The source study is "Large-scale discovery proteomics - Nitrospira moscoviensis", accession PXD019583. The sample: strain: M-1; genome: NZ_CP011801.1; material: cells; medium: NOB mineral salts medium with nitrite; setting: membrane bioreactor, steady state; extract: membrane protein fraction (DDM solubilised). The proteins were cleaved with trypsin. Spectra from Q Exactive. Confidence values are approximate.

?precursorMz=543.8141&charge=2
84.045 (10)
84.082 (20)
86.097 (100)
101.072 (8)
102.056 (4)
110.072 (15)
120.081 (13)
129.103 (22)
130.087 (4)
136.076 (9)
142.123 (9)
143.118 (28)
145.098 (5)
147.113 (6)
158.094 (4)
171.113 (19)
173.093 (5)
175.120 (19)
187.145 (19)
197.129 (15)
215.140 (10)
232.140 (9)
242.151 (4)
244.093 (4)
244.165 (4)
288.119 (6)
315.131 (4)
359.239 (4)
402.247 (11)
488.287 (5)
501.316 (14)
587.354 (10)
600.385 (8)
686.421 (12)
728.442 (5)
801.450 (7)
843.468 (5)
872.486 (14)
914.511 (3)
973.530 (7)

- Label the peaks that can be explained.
  - 86.097: imm L/I
- 175.120: y1
- 187.145: a2
- 197.129: b2-H2O
- 872.486: y8
- 686.421: y6
- 587.354: y5
- 215.140: b2
- 84.045: imm E-H2O
- 973.530: y9
- 801.450: y7
- 288.119: internal TAD
- 488.287: y4
- 145.098: internal TA-CO
- 173.093: internal TA
- 359.239: y3
- 102.056: imm E
- 158.094: y1-NH3

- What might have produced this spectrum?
  ITADVVEALR [0.99]

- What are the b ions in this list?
  b2.

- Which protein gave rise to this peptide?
  Probable inorganic carbon transporter subunit DabA (dabA, A0A0K2GK39), residues 667 to 676.

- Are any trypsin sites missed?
  No missed sites.